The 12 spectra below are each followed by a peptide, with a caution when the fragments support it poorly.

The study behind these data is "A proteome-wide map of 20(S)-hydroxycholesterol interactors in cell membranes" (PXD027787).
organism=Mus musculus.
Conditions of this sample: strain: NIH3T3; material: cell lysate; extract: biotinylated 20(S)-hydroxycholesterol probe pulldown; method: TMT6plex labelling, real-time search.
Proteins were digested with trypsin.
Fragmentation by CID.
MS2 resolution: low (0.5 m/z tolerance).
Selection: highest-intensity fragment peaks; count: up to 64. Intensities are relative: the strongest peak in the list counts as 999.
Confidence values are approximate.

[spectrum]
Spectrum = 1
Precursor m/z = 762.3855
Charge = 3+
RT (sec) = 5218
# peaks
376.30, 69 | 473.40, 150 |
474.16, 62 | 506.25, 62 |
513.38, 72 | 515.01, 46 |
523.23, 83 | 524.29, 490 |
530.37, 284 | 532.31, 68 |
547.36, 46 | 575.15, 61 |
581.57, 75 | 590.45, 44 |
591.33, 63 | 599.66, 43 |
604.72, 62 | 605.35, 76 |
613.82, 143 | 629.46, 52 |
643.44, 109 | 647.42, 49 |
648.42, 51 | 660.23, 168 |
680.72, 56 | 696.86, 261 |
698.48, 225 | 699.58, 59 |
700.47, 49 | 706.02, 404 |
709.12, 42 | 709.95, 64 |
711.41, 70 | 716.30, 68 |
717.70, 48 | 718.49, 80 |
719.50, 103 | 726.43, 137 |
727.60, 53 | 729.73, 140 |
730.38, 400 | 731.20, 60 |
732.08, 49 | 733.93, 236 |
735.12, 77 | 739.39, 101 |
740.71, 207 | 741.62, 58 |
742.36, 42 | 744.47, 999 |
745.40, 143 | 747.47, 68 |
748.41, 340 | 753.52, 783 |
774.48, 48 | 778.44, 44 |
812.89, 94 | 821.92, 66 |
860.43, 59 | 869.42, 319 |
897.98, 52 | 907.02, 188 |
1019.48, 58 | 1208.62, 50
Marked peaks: 730.38: y5 | 869.42: b14-18^2 | 530.37: y3 | 907.02: b15^2 | 473.40: y2 | 643.44: y4 | 812.89: b13-18^2 | 513.38: y3-17 | 376.30: y1 | 821.92: b13^2 | 731.20: y5 iso1 | 648.42: y10^2 | 1208.62: b9 | 774.48: b5 | 778.44: b12^2
Top candidate: [TMT6plex]-TNTEVSEAM[Oxidation]AEM[Oxidation]SLGPK[TMT6plex]
Reliability: fairly confident, 90%
Next best: n/a
Molecular formula: C89[13C]8H163N21[15N]2O35S2; Monoisotopic mass: 2284.1332 Da

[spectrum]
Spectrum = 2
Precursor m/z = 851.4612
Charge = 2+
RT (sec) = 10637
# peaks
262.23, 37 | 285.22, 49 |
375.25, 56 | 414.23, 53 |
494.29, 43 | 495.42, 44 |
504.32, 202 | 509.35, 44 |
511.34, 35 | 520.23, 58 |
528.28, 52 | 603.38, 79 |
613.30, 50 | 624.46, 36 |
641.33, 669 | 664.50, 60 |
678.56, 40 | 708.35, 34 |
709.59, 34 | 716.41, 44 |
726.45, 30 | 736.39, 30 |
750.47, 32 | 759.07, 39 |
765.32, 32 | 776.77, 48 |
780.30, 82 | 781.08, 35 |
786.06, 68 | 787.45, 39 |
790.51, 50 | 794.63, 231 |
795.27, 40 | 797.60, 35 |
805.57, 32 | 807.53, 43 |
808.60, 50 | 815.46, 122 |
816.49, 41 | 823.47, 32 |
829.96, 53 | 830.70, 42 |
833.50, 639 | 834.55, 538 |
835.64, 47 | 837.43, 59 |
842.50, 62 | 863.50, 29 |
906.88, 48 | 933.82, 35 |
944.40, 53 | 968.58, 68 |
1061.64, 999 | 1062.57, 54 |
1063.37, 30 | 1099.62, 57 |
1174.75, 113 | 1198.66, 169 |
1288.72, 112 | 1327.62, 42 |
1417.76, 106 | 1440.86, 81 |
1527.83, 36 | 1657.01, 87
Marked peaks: no assignments
Top candidate: unidentified

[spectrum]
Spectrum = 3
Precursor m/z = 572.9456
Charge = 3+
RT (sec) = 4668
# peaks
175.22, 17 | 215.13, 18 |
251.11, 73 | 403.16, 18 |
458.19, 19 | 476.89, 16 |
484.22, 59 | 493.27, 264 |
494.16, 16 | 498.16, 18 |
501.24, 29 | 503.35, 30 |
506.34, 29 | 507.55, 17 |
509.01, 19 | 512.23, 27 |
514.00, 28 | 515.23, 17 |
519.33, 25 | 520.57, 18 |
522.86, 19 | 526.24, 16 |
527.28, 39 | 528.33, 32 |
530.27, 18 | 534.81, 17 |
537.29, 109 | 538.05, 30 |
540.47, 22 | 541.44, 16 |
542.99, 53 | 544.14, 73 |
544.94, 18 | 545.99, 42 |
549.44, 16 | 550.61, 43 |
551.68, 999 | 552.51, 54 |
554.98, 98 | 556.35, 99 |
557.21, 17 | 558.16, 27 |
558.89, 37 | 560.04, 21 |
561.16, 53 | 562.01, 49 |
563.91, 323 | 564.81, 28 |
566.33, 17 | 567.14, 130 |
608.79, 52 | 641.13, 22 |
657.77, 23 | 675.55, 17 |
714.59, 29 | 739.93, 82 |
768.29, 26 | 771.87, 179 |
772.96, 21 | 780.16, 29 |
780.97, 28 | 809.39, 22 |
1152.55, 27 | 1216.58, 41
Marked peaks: 551.68: y8-18^2 or y8-17^2 | 771.87: b10^2 | 251.11: b2^2 | 484.22: b2-17 | 608.79: y9^2 | 1216.58: y9 | 714.59: b9^2 | 501.24: b2 | 809.39: y6
Top candidate: [TMT6plex]-RDPM[Oxidation]YNEYLDR
Reliability: leaning, 75%
Next best: n/a

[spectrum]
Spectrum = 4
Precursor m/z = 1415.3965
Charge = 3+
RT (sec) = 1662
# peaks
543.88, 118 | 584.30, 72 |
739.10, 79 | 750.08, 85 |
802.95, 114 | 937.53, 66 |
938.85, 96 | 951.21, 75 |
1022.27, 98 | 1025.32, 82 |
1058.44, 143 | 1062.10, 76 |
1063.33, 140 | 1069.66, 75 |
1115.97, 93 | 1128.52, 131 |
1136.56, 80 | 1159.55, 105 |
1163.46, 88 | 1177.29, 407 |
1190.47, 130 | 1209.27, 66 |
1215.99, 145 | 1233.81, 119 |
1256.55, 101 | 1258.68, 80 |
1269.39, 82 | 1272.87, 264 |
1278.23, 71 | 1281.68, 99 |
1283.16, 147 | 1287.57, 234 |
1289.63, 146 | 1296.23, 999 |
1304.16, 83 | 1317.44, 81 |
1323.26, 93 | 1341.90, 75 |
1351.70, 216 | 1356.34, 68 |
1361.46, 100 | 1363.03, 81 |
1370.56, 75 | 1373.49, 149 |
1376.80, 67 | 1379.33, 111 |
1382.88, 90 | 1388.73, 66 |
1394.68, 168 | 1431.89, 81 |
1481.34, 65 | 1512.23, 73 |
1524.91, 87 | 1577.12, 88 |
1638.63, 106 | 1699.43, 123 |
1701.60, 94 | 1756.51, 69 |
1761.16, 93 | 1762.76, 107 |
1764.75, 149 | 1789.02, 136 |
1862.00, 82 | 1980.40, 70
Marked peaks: no assignments
Top candidate: unassigned

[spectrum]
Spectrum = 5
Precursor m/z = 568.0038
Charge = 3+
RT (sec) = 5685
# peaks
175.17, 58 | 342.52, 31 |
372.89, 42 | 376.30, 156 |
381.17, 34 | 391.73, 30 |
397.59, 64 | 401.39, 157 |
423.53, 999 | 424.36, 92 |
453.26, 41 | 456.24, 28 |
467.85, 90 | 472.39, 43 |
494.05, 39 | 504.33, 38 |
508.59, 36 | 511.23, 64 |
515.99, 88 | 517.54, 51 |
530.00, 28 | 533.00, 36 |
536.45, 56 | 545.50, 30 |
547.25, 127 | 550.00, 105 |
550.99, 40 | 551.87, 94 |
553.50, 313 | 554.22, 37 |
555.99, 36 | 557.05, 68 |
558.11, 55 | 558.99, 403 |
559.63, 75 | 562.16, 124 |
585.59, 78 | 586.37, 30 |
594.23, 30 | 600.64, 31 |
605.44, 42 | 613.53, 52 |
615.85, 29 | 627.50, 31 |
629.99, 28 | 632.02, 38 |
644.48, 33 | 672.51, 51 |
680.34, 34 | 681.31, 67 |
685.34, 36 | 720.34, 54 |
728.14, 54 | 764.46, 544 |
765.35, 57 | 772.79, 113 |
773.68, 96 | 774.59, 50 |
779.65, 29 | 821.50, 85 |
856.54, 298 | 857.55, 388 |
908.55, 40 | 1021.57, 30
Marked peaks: no assignments
Top candidate: unassigned

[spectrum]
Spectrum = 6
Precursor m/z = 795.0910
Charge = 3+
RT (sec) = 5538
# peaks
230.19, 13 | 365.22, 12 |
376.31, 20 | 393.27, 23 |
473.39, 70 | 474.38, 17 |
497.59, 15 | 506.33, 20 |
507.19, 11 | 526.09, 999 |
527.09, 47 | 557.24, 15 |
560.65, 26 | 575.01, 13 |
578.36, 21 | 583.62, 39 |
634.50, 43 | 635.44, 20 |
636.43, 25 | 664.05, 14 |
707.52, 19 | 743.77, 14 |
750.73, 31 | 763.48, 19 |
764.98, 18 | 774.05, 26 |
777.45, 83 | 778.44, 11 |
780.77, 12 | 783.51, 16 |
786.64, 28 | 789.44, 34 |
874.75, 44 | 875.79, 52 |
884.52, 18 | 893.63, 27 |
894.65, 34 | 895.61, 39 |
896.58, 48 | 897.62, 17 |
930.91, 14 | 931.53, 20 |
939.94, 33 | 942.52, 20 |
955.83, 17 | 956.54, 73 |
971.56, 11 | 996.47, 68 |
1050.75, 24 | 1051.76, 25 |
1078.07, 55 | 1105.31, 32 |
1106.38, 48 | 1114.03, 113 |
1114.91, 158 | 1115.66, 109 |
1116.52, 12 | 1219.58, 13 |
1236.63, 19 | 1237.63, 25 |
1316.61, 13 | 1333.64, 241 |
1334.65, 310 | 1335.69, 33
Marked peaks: no assignments
Top candidate: none found

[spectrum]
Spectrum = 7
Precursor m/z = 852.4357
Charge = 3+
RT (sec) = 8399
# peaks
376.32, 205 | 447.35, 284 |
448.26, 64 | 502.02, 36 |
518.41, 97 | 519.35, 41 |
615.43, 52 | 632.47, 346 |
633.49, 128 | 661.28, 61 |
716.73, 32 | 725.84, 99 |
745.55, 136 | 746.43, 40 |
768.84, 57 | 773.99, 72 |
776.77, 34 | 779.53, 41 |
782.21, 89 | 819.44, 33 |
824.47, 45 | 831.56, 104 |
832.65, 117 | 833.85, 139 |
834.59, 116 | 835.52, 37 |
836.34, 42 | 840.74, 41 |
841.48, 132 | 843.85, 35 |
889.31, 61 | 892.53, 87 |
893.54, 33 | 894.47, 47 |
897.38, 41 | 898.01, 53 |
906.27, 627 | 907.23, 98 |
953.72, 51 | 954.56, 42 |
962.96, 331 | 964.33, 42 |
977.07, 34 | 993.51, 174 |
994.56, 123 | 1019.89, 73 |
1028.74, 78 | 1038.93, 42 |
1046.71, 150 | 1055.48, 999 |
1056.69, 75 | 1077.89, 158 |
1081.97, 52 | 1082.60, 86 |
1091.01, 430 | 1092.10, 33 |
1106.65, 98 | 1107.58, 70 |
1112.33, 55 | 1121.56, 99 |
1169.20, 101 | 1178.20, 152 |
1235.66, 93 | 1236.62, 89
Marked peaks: 1055.48: b20^2 | 1091.01: b21^2 | 447.35: y2 | 376.32: y1 | 832.65: y14^2 | 834.59: y5 | 1121.56: y8 | 892.53: b8 | 448.26: y2 iso1 | 889.31: y15^2 | 779.53: b7 | 835.52: y5 iso1 | 893.54: b8 iso1
Top candidate: [Acetyl]-M[Oxidation]LNFGASLQQASAGISSRAC[Carbamidomethyl]AK[TMT6plex]
Reliability: tentative, 45%
Next best: n/a

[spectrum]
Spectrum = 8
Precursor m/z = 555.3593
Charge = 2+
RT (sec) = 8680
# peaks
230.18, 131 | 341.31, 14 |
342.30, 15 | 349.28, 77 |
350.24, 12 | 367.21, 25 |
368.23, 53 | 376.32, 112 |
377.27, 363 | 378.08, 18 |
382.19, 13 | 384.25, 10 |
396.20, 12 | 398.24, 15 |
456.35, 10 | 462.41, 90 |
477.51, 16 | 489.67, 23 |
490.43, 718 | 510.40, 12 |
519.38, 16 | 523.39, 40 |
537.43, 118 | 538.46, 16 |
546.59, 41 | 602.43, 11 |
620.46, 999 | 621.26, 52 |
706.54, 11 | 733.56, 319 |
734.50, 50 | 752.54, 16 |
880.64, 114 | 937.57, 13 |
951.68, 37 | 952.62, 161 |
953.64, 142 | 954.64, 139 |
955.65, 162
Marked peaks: no assignments
Top candidate: unassigned

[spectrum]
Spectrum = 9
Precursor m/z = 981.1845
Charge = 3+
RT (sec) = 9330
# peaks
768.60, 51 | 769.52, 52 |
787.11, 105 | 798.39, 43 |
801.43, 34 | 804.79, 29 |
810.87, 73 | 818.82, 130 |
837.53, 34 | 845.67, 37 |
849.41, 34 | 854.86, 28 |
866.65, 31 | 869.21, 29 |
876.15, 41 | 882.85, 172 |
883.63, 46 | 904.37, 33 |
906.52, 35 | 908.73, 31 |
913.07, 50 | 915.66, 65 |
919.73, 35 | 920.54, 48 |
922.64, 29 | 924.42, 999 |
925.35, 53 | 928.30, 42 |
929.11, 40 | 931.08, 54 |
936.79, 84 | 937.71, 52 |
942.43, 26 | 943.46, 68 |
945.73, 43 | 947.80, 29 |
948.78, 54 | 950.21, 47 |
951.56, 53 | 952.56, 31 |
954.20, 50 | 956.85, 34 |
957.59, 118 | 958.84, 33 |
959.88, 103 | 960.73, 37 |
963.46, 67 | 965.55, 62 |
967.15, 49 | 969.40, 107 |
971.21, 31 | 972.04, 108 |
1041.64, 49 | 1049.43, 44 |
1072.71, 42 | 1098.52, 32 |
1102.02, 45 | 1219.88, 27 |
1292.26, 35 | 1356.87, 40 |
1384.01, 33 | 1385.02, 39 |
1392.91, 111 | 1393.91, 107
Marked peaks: no assignments
Top candidate: not identified

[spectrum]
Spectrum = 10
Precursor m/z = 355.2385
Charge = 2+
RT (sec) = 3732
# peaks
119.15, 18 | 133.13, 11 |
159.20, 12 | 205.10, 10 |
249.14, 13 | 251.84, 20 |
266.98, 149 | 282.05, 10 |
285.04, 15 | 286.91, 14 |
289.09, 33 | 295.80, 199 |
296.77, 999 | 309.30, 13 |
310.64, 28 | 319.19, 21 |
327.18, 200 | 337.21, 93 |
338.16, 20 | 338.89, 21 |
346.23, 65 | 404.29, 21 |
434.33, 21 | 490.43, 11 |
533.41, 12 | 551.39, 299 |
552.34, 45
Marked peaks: no assignments
Top candidate: none found

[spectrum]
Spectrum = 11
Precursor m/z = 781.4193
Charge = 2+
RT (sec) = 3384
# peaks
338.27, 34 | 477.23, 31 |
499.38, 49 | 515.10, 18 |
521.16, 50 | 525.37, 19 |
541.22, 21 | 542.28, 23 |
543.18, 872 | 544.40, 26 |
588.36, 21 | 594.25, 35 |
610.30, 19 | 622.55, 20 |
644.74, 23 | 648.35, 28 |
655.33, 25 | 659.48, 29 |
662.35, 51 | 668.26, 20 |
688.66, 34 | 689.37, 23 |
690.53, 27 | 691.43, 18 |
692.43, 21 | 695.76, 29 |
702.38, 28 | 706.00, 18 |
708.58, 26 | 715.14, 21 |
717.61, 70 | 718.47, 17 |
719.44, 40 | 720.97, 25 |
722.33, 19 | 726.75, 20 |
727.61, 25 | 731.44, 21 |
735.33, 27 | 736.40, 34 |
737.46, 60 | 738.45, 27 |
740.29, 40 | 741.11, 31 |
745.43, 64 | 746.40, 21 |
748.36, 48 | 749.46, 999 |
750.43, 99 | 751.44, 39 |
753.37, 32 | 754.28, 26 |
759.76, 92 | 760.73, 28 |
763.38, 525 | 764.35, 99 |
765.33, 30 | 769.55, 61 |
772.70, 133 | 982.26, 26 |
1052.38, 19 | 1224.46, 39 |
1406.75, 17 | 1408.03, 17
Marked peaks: 772.70: parent-18^2 | 499.38: b3-17 | 541.22: y5-17
Top candidate: [TMT6plex]-QASQGM[Oxidation]VGQLAAR
Reliability: doubtful, 25%
Next best: n/a

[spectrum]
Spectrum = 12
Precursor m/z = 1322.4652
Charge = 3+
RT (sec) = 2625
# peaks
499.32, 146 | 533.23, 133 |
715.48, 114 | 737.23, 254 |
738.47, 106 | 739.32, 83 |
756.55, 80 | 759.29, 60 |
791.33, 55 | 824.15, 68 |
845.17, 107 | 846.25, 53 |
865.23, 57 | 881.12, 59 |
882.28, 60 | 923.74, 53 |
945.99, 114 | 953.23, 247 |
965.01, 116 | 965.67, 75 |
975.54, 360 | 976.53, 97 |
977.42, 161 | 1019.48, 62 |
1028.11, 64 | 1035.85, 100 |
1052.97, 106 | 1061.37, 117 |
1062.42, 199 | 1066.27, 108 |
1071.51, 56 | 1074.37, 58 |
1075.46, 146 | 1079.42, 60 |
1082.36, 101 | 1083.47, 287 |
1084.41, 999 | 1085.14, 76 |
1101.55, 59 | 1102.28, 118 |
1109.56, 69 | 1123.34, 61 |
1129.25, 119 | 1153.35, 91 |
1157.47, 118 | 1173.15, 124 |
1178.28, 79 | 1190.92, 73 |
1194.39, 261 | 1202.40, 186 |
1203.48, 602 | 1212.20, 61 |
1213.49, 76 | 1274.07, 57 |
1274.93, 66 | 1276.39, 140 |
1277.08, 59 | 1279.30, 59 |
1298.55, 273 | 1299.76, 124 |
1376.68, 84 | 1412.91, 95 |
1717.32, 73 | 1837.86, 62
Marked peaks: no assignments
Top candidate: no reliable match